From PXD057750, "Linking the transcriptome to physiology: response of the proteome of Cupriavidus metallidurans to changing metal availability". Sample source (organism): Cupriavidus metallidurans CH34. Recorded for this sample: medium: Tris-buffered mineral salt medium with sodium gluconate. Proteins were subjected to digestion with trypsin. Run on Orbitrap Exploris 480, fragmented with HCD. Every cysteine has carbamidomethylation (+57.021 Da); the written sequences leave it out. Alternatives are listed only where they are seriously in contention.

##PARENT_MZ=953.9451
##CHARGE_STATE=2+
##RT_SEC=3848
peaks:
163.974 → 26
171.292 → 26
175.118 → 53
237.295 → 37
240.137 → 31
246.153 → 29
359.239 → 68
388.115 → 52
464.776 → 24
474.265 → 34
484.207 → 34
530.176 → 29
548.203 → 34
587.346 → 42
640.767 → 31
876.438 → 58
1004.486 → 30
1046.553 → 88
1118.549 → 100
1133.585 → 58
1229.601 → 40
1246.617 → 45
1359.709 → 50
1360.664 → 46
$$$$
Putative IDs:
- AAEEM(+15.99)LQNQSSDLDLAR 99%
Modifications: oxidation on M5 | Chemical formula: C76H127N23O32S | Monoisotopic mass: 1905.8738 Da | Error: +1.0 ppm | Explained intensity: 51% | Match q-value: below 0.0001 | From protein: ATP synthase epsilon chain (atpC, Q1LHL1) | Measured neutral mass: 1905.876 Da | Order taken from the database: A1-M5, S10-D12
Annotated peaks:
y1 175.12
y2 246.15
y3 359.24
y4 474.27
b5 548.20
y5 587.35
y8 876.44
y9 1004.49
y10 1118.55
y11 1246.62
y12 1359.71